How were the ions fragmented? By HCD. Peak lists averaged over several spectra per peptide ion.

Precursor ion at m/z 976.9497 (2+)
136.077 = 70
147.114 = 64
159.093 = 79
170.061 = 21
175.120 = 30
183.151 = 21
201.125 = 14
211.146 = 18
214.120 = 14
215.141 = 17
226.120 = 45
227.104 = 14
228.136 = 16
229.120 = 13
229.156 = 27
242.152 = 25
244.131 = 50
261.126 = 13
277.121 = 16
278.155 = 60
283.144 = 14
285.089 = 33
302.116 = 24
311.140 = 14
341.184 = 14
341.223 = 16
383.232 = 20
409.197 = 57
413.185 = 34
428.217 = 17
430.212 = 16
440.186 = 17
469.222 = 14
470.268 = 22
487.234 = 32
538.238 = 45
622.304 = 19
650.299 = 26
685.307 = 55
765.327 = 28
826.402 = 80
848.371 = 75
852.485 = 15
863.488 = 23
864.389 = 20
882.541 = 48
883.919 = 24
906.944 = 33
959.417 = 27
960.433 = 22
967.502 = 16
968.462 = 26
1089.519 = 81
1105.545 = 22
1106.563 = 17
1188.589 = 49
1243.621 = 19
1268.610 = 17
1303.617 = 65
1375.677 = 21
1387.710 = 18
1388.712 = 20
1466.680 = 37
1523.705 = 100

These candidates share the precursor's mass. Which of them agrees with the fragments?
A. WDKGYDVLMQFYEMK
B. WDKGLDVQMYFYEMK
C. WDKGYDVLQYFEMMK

C: WDKGYDVLQYFEMMK.

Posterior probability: 0.99
Assigned peaks:
m/z 136.08: Imm-Y
m/z 147.11: y1
m/z 159.09: Imm-W
m/z 242.15: internal-LQ
m/z 244.13: internal-DK
m/z 261.13: y2-NH3
m/z 277.12: internal-FE
m/z 278.16: y2
m/z 283.14: internal-YF-CO
m/z 302.12: b2
m/z 311.14: internal-YF
m/z 341.22: internal-VLQ
m/z 409.20: y3
m/z 413.19: b3-NH3
m/z 430.21: b3
m/z 440.19: internal-YFE
m/z 469.22: b4-H2O
m/z 487.23: b4
m/z 538.24: y4
m/z 622.30: a5
m/z 650.30: b5
m/z 685.31: y5
m/z 765.33: b6
m/z 826.40: y13²⁺
m/z 848.37: y6
m/z 864.39: b7
m/z 883.92: y14²⁺
m/z 959.42: y7-NH3
m/z 960.43: y7-NH3+i
m/z 1089.52: y8
m/z 1105.55: b9
m/z 1106.56: b9+i
m/z 1188.59: y9
m/z 1268.61: b10
m/z 1303.62: y10
m/z 1466.68: y11
m/z 1523.71: y12